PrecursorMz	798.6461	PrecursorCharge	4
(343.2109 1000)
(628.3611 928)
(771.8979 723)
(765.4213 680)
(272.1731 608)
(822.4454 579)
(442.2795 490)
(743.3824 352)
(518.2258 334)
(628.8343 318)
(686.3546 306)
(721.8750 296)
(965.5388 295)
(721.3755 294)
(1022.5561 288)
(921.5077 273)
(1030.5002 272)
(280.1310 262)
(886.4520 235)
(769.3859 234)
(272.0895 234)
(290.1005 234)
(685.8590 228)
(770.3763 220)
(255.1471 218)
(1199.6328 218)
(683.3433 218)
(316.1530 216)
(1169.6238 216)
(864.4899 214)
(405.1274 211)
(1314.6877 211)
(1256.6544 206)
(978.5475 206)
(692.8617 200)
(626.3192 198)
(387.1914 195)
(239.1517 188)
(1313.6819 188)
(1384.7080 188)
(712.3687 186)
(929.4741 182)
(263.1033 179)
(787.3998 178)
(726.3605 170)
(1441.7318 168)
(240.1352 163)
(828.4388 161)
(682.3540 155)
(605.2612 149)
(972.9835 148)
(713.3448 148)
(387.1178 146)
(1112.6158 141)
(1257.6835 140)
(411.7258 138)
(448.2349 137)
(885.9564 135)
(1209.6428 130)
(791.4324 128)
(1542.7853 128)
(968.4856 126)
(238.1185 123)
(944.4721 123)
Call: QKTGLDSPTGFDSSDITANSFTVH[Carbamidomethyl]WVAPR, high
Mods: carbamidomethylation on H24
Formula: C140H211N39O47
Monoisotopic mass: 3190.5320 Da
Matched intensity: 68%
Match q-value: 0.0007
Source protein: Fibronectin (Fn1, P11276)
Observed mass: 3190.555 Da
Stretches of unproven order: Q1-F11, P28-R29
Peak annotations: 239.1517 b2-H2O, 240.1352 b2-NH3, 255.1471 y2-NH3, 263.1033 internal FD, 272.0895 internal DSS-H2O, 272.1731 y2, 290.1005 internal DSS, 316.1530 internal LDS, 343.2109 y3, 387.1914 internal TGLD, 405.1274 internal DSSD, 411.7258 y6++, 442.2795 y4, 518.2258 internal PTGFD, 605.2612 internal PTGFDS, 626.3192 b6-NH3, 628.3611 y5, 628.8343 y10++, 685.8590 y11++, 686.3546 y11++ isotope, 712.3687 b7-H2O, 713.3448 b7-NH3, 721.3755 y12++, 721.8750 y12++ isotope, 771.8979 y13++, 822.4454 y6, 828.4388 y14++, 885.9564 y15++, 886.4520 y15++ isotope, 921.5077 y7, 929.4741 y16++, 968.4856 b10-NH3, 972.9835 y17++, 1022.5561 y8, 1030.5002 y18++, 1169.6238 y9, 1256.6544 y10, 1441.7318 y12, 1542.7853 y13

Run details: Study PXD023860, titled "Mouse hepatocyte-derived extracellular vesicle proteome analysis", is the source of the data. Sample organism: Mus musculus. Sample conditions: strain: AML12; material: extracellular vesicles from hepatocyte conditioned medium; genotype: wild type; medium: serum-free medium; time: 48 h conditioning; extract: ultracentrifugation EV pellet. Proteins were subjected to digestion with trypsin. MS used: Q Exactive.